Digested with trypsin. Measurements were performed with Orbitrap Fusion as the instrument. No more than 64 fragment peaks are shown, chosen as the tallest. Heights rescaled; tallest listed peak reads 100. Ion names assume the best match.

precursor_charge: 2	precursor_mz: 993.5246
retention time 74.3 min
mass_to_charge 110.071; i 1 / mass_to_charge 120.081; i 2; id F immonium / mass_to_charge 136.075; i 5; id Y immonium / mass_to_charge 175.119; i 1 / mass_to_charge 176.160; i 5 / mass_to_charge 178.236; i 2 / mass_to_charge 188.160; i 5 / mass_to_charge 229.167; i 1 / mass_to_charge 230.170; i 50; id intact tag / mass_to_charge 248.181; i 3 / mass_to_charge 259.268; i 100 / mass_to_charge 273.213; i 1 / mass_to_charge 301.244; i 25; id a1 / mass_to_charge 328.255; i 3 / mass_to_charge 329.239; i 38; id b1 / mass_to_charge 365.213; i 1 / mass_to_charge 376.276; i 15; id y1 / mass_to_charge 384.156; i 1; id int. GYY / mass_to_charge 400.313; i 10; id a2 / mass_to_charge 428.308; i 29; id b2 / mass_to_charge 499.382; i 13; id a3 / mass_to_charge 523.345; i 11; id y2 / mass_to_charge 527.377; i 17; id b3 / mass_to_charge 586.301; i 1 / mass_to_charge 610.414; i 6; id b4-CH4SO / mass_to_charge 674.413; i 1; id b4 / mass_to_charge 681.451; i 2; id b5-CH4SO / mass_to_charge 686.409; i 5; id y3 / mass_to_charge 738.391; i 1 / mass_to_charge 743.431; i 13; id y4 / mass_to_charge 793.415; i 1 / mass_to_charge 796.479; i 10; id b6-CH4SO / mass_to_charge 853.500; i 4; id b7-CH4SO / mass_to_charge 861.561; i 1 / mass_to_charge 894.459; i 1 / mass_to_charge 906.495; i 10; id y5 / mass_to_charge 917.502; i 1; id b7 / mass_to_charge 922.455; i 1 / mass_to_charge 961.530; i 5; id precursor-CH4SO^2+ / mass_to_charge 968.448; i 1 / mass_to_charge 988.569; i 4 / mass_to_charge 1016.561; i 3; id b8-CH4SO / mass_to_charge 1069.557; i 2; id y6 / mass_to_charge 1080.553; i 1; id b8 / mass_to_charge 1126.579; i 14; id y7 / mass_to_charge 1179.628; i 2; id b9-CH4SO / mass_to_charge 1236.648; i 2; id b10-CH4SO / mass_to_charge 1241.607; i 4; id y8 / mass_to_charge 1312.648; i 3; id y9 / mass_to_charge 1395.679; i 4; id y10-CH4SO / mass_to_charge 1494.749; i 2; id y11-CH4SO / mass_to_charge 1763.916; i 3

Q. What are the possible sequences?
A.
1. (tmt)-VVVM(ox)ADGYYGYFK(tmt): 99%

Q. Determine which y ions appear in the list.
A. y1, y2, y3, y4, y5, y6, y7, y8 and y9.

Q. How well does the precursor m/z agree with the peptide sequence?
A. The m/z should be 993.5260 in theory, so the error is -1.4 ppm.

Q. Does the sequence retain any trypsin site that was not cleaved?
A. None present.